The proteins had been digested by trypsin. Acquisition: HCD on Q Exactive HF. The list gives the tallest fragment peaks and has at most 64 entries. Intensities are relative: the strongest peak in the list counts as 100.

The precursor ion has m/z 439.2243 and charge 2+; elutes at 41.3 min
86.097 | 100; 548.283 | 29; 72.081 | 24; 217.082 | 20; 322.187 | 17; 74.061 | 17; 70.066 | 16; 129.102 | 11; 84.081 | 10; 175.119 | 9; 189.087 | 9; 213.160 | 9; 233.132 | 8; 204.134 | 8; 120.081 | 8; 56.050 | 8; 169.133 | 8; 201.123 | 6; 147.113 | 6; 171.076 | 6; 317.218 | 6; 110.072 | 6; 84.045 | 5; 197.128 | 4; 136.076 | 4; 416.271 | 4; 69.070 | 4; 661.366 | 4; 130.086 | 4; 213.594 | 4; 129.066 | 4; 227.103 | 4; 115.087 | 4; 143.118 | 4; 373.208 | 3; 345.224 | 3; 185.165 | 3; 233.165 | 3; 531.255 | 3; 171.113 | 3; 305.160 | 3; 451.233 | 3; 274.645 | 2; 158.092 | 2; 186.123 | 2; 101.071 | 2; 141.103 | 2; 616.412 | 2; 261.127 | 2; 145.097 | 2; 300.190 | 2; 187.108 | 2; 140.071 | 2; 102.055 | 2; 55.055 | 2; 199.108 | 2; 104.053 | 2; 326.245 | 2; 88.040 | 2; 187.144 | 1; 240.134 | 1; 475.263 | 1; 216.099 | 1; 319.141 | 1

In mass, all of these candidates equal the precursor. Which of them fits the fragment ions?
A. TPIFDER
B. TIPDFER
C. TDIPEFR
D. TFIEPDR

Answer: C

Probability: 0.99
Fragment annotation: 70.066 [immonium P] | 74.061 [a1] | 84.045 [immonium E-H2O] | 86.097 [immonium L/I] | 88.040 [immonium D] | 102.055 [immonium E] | 120.081 [immonium F] | 158.092 [y1-NH3] | 175.119 [y1] | 189.087 [a2] | 199.108 [int. PE-CO] | 217.082 [b2] | 227.103 [int. PE] | 274.645 [y4++] | 305.160 [y2-NH3] | 322.187 [y2] | 451.233 [y3] | 531.255 [y4-NH3] | 548.283 [y4] | 661.366 [y5]